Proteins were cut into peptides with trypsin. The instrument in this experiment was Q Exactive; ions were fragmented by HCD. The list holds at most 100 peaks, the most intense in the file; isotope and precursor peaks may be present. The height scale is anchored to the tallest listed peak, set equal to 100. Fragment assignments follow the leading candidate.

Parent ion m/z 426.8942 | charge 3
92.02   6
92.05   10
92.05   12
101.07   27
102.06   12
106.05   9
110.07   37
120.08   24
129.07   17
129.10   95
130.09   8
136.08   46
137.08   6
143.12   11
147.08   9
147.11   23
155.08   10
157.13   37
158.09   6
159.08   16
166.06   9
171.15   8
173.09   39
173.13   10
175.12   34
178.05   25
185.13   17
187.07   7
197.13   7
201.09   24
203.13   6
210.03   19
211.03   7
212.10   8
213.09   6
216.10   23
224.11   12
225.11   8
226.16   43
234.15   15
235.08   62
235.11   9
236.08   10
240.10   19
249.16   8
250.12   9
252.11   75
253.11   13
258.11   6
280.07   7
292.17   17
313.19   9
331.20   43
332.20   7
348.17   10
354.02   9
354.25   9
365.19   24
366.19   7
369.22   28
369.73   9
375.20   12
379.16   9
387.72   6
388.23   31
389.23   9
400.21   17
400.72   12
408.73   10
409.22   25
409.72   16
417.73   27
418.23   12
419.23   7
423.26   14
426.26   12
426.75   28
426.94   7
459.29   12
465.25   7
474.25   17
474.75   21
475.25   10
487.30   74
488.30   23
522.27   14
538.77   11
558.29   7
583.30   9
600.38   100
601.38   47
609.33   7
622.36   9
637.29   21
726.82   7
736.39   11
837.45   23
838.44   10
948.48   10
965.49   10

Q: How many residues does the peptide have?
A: 11 residues long.

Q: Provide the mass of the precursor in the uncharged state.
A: 1277.661 Da, which is the difference m/z − 1.00728 multiplied by 3.

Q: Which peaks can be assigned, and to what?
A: 106.05 y(1) +S, 234.15 y(2) +K, 331.20 y(3) +P, 459.29 y(4) +K, 622.36 y(5) +Y, 736.39 y(6) +N, 837.45 y(7) +T, 419.23 y(7)++, 965.49 y(8) +Q, 583.30 y(10)++ +AE, 185.13 b(2) +IA, 948.48 b(8), 474.75 b(8)++, 313.19 y(3)-H2O, 474.25 y(8)-H2O++, 538.77 y(9)-H2O++, 157.13 a(2), 101.07 imm. Q, 102.06 imm. E, 136.08 imm. Y, 137.08 imm. Y 13C, 332.20 y(3) 13C, 475.25 b(8)++ 13C, 838.44 y(7) 13C

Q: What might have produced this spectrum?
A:
#1 IAEQTNYKPKS | 99%

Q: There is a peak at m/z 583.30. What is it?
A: The m/z 583.30 peak is y(10)++, meaning the last 10 residues (AEQTNYKPKS), charge 2+.